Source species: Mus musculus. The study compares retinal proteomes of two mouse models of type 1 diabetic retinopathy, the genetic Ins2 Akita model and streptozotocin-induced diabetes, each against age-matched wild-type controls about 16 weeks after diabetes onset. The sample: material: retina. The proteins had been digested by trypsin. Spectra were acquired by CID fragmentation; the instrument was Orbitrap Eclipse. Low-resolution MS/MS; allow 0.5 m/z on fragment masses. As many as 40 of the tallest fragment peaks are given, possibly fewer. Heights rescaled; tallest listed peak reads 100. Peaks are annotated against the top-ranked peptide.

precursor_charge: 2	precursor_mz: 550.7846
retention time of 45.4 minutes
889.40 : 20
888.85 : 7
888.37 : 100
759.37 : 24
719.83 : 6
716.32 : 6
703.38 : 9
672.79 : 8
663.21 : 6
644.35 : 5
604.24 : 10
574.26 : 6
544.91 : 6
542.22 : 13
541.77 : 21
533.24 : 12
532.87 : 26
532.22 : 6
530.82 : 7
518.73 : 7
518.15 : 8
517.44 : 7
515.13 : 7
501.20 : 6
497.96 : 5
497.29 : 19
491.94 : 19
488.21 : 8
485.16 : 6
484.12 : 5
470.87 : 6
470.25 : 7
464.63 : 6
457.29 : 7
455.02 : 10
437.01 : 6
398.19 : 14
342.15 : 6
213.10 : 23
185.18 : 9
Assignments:
398.19: y3
497.29: y4
644.35: y5
759.37: y6
888.37: y7
501.20: y8²⁺
213.10: b2
342.15: b3
457.29: b4
604.24: b5
703.38: b6
185.18: a2
541.77: parent-H2O²⁺
Proposed peptide: VLEDFVEIH (confident, 99%)
Formula: C51H77N11O16
Precursor error: -0.3 ppm
Explained intensity: 52%
Cleavages seen: 6 of 8
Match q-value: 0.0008
Source protein: Alpha-crystallin A chain (Cryaa, P24622)
Peptide ends: one end was not made by the enzyme